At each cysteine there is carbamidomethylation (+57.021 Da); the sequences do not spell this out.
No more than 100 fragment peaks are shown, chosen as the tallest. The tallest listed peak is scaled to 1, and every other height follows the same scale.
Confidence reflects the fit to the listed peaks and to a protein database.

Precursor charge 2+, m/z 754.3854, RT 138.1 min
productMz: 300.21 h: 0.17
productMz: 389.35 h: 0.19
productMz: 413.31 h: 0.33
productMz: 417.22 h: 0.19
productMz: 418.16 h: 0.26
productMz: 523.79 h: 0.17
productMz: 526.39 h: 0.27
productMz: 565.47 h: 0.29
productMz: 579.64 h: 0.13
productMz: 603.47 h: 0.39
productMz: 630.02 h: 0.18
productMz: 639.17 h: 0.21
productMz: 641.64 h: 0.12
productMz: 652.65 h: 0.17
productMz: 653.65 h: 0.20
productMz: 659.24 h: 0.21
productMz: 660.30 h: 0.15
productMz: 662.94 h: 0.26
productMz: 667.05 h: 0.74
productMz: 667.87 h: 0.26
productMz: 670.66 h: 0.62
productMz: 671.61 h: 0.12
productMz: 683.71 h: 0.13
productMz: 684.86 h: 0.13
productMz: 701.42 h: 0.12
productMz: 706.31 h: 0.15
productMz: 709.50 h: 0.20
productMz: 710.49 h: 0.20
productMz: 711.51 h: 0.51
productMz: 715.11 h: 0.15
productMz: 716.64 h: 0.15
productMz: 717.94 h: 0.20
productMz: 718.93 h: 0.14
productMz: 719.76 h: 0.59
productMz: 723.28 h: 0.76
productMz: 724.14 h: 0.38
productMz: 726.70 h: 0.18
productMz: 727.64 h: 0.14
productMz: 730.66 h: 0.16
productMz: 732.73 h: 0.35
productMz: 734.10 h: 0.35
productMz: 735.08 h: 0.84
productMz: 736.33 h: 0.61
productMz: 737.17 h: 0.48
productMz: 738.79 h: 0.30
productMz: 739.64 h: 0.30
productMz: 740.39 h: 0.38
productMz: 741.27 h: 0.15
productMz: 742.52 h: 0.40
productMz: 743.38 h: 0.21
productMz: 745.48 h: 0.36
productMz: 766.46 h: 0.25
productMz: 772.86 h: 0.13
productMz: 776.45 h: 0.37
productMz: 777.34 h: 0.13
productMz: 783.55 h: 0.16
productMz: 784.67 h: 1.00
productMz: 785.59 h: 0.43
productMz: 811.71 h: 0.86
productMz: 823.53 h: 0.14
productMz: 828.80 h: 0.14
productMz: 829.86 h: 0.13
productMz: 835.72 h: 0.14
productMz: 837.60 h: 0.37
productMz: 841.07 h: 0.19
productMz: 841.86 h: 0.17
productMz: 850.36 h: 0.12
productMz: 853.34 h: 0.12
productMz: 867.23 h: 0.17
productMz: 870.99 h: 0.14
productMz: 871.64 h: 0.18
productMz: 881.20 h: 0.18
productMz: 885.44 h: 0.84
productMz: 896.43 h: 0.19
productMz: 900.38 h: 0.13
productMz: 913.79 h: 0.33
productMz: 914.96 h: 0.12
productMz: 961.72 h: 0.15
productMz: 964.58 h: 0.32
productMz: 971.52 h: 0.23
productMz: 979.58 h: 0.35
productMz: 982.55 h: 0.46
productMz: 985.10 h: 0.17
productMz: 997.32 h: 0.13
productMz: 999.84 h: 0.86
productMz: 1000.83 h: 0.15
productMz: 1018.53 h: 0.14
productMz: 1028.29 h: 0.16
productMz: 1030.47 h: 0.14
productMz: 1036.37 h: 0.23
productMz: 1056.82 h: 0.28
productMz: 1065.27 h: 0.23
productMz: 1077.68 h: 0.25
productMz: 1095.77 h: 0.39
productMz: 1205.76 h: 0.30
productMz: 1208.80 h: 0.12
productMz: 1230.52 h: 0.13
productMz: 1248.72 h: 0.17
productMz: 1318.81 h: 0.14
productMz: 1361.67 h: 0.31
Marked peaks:
389.35  y3
766.46  y6
982.55  y8
1095.77  y9
1208.80  y10
300.21  b2
413.31  b3
526.39  b4
742.52  b6
1018.53  b8
1248.72  b10
1361.67  b11
1077.68  y9-H2O
1318.81  y11-H2O
745.48  precursor-H2O(2+)
743.38  b6 isotope
Candidates:
- (+43.01)-QQILDTFETEIK, probability 0.90
Modified residues: carbamylation on the N-terminus | Monoisotopic mass: 1506.7566 Da | Error: -0.2 ppm | Bonds covered: 8 of 11 | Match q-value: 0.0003 | Protein's organism: Bacillus subtilis

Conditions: Organism of origin: Bacillus subtilis subsp. subtilis str. 168. Conditions of this sample: strain: 168 trp+; material: cells; extract: Lys-C digest; method: LTQ Orbitrap Elite, CID. Fragmentation mode: CID. MS2 resolution: low (0.5 m/z tolerance).